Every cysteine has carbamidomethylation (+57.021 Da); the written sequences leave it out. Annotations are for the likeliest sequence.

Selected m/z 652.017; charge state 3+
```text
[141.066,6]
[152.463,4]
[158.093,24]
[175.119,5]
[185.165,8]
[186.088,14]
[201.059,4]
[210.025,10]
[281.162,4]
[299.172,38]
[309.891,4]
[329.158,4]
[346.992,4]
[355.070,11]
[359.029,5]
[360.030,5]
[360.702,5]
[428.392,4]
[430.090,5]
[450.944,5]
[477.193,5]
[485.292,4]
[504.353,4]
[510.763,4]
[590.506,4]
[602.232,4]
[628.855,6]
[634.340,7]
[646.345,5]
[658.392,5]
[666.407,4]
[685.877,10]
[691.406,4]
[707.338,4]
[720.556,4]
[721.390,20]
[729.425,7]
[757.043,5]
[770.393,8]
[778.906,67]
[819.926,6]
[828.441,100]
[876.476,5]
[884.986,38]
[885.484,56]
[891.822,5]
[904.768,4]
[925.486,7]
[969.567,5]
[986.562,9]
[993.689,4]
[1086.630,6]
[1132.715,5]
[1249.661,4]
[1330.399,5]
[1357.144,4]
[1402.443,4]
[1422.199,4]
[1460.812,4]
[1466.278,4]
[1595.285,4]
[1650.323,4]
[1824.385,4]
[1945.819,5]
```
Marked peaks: 175.119 (y1), 658.392 (y5), 729.425 (y6), 986.562 (y8), 628.855 (y11²⁺), 685.877 (y12²⁺), 721.390 (y13²⁺), 778.906 (y14²⁺), 828.441 (y15²⁺), 884.986 (y16²⁺), 186.088 (b2), 299.172 (b3), 770.393 (y14-NH3²⁺), 819.926 (y15-NH3²⁺), 876.476 (y16-NH3²⁺), 281.162 (b3-H2O), 158.093 (a2), 646.345 (precursor-NH3³⁺), 885.484 (y16²⁺ M+1)
Proposed peptide: NALVDANGNVEKAQEILR
Match probability: 99%
Also possible: -
Modifications: none | Calculated monoisotopic mass: 1953.0280 Da | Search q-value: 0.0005

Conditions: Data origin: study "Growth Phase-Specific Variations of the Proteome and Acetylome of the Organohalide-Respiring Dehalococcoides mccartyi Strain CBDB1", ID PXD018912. The origin of the sample is Dehalococcoides mccartyi CBDB1. Cleaved with trypsin.